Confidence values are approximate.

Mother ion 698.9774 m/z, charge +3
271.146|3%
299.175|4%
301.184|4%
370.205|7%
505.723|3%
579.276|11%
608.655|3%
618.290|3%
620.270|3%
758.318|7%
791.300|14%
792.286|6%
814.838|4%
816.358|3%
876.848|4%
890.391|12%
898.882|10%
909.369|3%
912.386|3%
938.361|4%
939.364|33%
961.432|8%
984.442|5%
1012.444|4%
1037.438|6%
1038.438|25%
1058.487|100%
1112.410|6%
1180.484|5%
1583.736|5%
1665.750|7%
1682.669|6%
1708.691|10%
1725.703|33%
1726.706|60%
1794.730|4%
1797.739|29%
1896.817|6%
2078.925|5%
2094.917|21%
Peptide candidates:
1) AGAVAPGDVFVPAGNTGMEPGK, carrying an iron(III) ion in place of three protons (+52.911 Da) at an undetermined site (strong, 90%)
Taxon: Periconia digitata
Peak identities:
  299.175 b(4)
  301.184 y(3)
  370.205 b(5)
  579.276 y(12)^2
  618.290 y(6)
  791.300 b(9)
  814.838 y(16)^2
  816.358 y(8)-17
  890.391 y(9)
  898.882 y(18)^2
  938.361 b(10)
  961.432 y(10)
  1012.444 y(21)^2
  1037.438 b(11)
  1058.487 y(11)
  1708.691 y(17)-17
  1725.703 y(17)
  1726.706 y(17) isotope
  1794.730 b(19)
  2094.917 parent

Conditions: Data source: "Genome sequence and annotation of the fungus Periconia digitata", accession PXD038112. Sample organism: Periconia digitata. Sample details: strain: Y3 (CNCM I-4278); material: mycelium. Proteins were cut into peptides with trypsin. The instrument in this experiment was timsTOF Pro.